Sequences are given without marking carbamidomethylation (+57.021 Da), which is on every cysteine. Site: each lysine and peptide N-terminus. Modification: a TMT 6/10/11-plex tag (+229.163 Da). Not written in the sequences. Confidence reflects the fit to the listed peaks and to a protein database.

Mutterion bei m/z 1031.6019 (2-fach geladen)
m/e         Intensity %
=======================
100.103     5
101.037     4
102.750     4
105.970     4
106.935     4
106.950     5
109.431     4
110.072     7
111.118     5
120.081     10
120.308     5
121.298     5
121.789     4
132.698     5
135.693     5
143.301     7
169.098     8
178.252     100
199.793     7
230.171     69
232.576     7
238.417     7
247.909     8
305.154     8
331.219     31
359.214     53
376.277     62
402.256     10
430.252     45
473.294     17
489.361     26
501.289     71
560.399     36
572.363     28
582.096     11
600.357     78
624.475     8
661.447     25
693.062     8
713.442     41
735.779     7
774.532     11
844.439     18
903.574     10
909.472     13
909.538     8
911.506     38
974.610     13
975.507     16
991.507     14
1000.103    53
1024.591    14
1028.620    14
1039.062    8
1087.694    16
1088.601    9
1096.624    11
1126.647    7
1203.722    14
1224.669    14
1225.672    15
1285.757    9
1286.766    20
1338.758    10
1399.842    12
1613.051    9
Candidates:
  EAAVLM(ox)DLAELTALK 99%
PTMs: oxidation on M6 | Explained intensity: 61% | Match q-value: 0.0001 | Source protein: Translational regulator CsrA (csrA, B8FTV6) | Organism: Desulfitobacterium hafniense | Stretches of unproven order: M6-D7
Ions assigned: [(376.277, "y(1) +K"), (489.361, "y(2) +L"), (560.399, "y(3) +A"), (661.447, "y(4) +T"), (774.532, "y(5) +L"), (903.574, "y(6) +E"), (974.610, "y(7) +A"), (1087.694, "y(8) +L"), (359.214, "b(1) +E"), (430.252, "b(2) +A"), (501.289, "b(3) +A"), (600.357, "b(4) +V"), (713.442, "b(5) +L"), (975.507, "b(7) +M(ox)D"), (1285.757, "y(10)-64"), (911.506, "b(7)-64"), (1024.591, "b(8)-64"), (1224.669, "b(10)-64"), (331.219, "a(1)"), (402.256, "a(2)"), (473.294, "a(3)"), (572.363, "a(4)"), (230.171, "tag ion"), (1225.672, "b(10)-64 13C")]

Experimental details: The sample was sourced from Desulfitobacterium hafniense DCB-2. Sample conditions: strain: DCB-2; material: cells; extract: OFF-Gel peptide fraction; fraction: 01. For digestion, trypsin was used. The instrument was Orbitrap Fusion Lumos, and the fragmentation method was HCD.